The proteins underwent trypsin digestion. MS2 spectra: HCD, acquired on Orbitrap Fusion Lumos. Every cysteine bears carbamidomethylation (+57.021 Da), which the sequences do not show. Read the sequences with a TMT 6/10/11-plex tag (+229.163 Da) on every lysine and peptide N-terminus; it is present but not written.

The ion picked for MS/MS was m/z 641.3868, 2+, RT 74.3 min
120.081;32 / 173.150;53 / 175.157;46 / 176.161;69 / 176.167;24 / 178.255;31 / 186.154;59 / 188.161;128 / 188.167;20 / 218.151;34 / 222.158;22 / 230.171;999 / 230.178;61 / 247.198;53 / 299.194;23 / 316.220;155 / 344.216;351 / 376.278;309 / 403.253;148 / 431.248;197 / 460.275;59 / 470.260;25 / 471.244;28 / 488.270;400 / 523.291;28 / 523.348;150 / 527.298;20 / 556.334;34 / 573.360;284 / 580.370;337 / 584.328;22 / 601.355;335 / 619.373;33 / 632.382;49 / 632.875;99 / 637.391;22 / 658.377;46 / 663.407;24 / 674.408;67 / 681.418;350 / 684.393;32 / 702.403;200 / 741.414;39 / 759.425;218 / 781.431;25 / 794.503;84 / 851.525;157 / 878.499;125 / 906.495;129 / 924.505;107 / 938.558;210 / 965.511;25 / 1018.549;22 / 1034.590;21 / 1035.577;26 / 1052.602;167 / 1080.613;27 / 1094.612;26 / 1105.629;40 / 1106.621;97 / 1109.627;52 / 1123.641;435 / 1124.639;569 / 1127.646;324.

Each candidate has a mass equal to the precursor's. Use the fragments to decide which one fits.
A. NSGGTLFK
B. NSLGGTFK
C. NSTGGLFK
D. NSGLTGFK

NSGLTGFK, listed as D.

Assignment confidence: very strong
Fragment annotation: 120.08 F immonium; 230.17 tag ion; 316.22 a(1); 344.22 b(1); 376.28 y(1); 403.25 a(2); 431.25 b(2); 460.28 a(3); 470.26 b(3)-H2O; 471.24 b(3)-NH3; 488.27 b(3); 523.35 y(2); 573.36 a(4); 580.37 y(3); 584.33 b(4)-NH3; 601.36 b(4); 632.38 precursor-H2O++; 632.88 precursor-NH3++; 663.41 y(4)-H2O; 674.41 a(5); 681.42 y(4); 684.39 b(5)-H2O; 702.40 b(5); 741.41 b(6)-H2O; 759.43 b(6); 794.50 y(5); 851.53 y(6); 878.50 a(7); 906.50 b(7); 938.56 y(7)